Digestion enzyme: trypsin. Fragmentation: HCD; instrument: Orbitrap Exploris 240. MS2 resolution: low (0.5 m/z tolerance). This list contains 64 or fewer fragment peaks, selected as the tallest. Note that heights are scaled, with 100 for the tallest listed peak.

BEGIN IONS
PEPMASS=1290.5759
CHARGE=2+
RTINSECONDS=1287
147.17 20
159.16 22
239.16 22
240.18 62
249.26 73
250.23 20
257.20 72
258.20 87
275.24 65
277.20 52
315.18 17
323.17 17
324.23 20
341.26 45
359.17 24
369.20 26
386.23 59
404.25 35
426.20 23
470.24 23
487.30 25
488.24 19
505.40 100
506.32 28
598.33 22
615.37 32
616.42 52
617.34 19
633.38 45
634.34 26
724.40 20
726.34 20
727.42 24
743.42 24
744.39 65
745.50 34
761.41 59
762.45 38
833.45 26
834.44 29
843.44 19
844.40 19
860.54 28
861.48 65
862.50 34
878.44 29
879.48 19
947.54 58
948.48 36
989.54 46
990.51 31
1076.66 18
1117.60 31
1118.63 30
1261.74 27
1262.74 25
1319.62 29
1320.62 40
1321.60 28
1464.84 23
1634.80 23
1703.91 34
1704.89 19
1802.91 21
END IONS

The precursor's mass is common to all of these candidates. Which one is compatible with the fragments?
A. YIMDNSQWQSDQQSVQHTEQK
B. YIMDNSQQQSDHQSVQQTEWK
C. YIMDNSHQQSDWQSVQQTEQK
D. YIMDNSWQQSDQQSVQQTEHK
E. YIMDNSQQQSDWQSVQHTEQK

C (YIMDNSHQQSDWQSVQQTEQK).

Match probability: 0.99
Fragment matches:
505.40 y4
258.20 y2-NH3
249.26 a2
257.20 y2-H2O
744.39 y6-NH3 or b12-H2O²⁺
275.24 y2
861.48 b7
386.23 y3-H2O
761.41 y6
947.54 y8
277.20 b2
989.54 b8
633.38 y5
762.45 y6+i
948.48 y8+i
404.25 y3
862.50 b7+i
615.37 y5-H2O
1117.60 b9
990.51 b8+i
1319.62 b11
506.32 y4+i
860.54 y7
1261.74 y10
833.45 a7
1262.74 y10+i
487.30 y4-H2O
743.42 y6-H2O
159.16 imm. W
147.17 y1
724.40 b6
844.40 b7-NH3
843.44 b7-H2O or y7-NH3